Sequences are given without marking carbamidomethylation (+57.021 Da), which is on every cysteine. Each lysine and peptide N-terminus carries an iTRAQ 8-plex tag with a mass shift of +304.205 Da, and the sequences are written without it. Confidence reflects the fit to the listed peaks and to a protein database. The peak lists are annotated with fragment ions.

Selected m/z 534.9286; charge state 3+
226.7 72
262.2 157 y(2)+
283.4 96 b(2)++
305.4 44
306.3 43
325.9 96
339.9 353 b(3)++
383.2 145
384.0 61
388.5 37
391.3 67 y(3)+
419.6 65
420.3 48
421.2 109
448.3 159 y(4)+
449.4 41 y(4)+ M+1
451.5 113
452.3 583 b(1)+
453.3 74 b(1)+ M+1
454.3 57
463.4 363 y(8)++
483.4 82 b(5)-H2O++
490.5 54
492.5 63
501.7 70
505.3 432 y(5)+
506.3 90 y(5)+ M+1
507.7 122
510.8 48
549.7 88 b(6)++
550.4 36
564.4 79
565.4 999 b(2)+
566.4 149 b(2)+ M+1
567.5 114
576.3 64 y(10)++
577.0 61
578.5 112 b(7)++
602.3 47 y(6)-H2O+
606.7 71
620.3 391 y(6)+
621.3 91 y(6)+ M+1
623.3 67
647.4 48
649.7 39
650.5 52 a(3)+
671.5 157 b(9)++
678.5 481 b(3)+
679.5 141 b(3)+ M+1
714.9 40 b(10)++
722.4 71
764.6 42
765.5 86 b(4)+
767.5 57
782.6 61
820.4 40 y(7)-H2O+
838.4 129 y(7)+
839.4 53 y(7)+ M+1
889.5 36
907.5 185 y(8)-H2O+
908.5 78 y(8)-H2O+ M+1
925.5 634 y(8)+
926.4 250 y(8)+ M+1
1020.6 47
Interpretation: M[Oxidation]LLSW[Dioxidation]DGGESR
Probability: 0.90
Next best: -
Chemical formula: C60[13C]7H107N18[15N]O24S | Calculated mass: 1601.7662 Da | Explained intensity: 77% | Cleavages seen: 10 of 10 | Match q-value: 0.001

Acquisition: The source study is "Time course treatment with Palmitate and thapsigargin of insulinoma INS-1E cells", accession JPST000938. Sample source (organism): Rattus rattus. Sample conditions: material: INS-1E insulinoma cells; strain: INS-1E. Protein cleavage by trypsin. These are CID spectra acquired on LTQ Orbitrap Velos. Fragments were measured at unit resolution, so match them within 0.5 m/z.